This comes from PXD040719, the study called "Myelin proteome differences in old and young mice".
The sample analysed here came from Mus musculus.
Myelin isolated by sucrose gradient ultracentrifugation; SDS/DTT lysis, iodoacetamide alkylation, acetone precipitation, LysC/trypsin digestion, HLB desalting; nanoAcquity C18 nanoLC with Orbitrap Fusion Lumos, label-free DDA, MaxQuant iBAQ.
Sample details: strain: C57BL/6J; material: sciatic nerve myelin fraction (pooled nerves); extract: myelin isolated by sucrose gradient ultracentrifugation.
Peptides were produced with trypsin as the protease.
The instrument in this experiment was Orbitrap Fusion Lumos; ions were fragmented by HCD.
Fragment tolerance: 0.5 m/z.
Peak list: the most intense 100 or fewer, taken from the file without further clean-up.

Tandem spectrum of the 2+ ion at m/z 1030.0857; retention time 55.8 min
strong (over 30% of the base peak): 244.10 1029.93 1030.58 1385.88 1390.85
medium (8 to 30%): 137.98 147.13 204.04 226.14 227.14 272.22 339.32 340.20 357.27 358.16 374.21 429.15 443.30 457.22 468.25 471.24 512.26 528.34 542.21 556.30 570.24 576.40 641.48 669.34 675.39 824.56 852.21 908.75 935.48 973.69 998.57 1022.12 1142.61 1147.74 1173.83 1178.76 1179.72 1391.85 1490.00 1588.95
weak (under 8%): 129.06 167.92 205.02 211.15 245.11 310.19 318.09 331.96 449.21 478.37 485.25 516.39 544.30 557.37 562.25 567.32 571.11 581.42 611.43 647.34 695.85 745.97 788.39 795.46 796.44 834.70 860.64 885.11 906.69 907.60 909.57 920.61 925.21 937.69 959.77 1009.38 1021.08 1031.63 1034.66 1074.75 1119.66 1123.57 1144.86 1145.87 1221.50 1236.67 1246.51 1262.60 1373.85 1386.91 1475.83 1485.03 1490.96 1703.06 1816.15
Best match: IPEMVVPDVRLPEVQLPK
Assignment confidence: secure
Could also be: none close
PTMs: none
Elemental formula: C94H159N23O26S
Share of listed intensity explained: 36%
Bond coverage: 13 of 17
From protein: Periaxin (Prx, O55103)
Taxon: Mus musculus
Peaks accounted for:
129.06  y(1)-H2O
147.13  y(1)
211.15  b(2)
226.14  y(2)-H2O
227.14  y(2)-NH3
244.10  y(2)
339.32  y(3)-H2O
357.27  y(3)
443.30  a(4)
468.25  y(4)-NH3
471.24  b(4)
485.25  y(4)
542.21  a(5)
567.32  y(5)-NH3
570.24  b(5)
571.11  b(5) iso1
647.34  y(11)++
669.34  b(6)
695.85  y(12)++
860.64  y(15)++
925.21  y(16)++
973.69  y(17)++
1021.08  prec-H2O++
1119.66  b(10)-NH3
1178.76  y(10)
1179.72  y(10) iso1
1373.85  y(12)-NH3
1390.85  y(12)
1391.85  y(12) iso1
1475.83  b(13)
1490.00  y(13)
1490.96  y(13) iso1
1588.95  y(14)
1816.15  b(16)